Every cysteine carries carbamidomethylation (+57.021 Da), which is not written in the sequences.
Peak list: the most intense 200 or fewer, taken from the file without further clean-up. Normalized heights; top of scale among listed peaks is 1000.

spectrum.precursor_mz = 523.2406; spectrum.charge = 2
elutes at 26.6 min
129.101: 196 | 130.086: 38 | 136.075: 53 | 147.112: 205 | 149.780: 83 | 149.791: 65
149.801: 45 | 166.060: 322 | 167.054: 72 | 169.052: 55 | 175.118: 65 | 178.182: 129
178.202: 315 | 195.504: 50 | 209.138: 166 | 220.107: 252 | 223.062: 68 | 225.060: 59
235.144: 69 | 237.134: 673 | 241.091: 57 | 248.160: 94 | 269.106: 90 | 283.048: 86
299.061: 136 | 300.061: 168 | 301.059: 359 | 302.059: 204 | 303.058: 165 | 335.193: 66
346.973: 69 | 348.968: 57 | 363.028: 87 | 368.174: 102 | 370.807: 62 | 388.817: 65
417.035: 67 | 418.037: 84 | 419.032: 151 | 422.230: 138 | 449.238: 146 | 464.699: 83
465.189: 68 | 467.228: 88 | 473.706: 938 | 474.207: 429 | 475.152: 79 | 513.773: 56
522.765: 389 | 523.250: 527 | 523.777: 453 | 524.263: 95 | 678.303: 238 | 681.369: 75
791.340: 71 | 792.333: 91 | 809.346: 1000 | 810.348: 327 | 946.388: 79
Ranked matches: {"VHMNDNSTK": 0.99}
PTMs: none | Chemical formula: C41H68N14O16S | Calculated monoisotopic mass: 1044.4658 Da | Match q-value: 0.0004 | Protein: Amyloid beta A4 precursor protein-binding family B member 1-interacting protein (APBB1IP, Q7Z5R6) | Protein's organism: Homo sapiens | Measured neutral mass: 1044.467 Da | Order not shown by the fragments: N4-D5
Explained peaks:
m/z 809.346: y7
m/z 473.706: y8++
m/z 237.134: b2
m/z 474.207: y8++ M+1
m/z 810.348: y7 M+1
m/z 678.303: y6
m/z 147.112: y1
m/z 129.101: y1-H2O
m/z 209.138: a2
m/z 449.238: y4
m/z 368.174: b3
m/z 248.160: y2
m/z 269.106: internal HM
m/z 464.699: y8-H2O++
m/z 791.340: y7-H2O
m/z 465.189: b4-NH3
m/z 335.193: y3
m/z 130.086: y1-NH3

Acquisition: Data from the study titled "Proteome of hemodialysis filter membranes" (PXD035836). The sample analysed here came from Homo sapiens. Sample details: material: hemodialysis membrane eluate; clinical group: end stage renal disease; treatment: hemodialysis; extract: chaotropic buffer elution; method: Orbitrap Fusion Lumos. Peptides were generated by digestion with trypsin. Peptides were fragmented with HCD.